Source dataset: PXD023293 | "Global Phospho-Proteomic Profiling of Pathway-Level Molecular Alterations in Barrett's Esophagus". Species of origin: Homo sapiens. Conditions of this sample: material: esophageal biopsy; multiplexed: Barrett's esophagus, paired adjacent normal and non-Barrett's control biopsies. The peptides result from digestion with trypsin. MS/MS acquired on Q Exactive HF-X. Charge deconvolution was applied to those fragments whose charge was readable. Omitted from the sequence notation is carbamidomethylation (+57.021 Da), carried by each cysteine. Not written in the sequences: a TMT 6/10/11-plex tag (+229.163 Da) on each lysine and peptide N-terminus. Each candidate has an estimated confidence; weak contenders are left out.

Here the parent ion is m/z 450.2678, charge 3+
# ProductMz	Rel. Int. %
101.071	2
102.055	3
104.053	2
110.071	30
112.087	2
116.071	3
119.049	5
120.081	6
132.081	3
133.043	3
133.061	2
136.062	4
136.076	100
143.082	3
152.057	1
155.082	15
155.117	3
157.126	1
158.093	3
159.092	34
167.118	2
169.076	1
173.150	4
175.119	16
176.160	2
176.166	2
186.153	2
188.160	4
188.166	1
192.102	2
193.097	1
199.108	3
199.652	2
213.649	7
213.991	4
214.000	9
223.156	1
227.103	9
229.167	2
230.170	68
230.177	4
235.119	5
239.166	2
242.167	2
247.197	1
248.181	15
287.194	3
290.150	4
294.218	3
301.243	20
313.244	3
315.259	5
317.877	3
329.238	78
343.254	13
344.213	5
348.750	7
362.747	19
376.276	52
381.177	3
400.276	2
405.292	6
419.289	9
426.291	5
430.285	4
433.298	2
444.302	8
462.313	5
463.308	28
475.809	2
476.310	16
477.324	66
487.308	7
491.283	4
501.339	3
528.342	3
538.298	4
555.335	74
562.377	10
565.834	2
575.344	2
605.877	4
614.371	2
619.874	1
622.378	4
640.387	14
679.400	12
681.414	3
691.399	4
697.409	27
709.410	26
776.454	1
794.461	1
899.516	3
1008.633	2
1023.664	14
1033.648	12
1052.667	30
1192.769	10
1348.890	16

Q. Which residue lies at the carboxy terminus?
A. Lysine, symbol K.

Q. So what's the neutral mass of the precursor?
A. M = (m/z − 1.00728) × 3 = 1347.782 Da.

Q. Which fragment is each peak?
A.
136.076: Imm-Y
329.238: b1
555.335: b3
230.170: intact tag
477.324: y2
376.276: y1
697.409: y4
709.410: b5
301.243: a1
155.082: internal PG
640.387: y3
679.400: y4-H2O
227.103: internal PE
426.291: b2
622.378: y3-H2O
691.399: b5-H2O
199.108: internal PE-CO
381.177: internal PEPG
102.055: Imm-E
681.414: a5
239.166: y2^2
794.461: y5
776.454: y5-H2O

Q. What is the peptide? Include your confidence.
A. VPEPGYTK
Confidence in the match: firm
Not ruled out: nothing close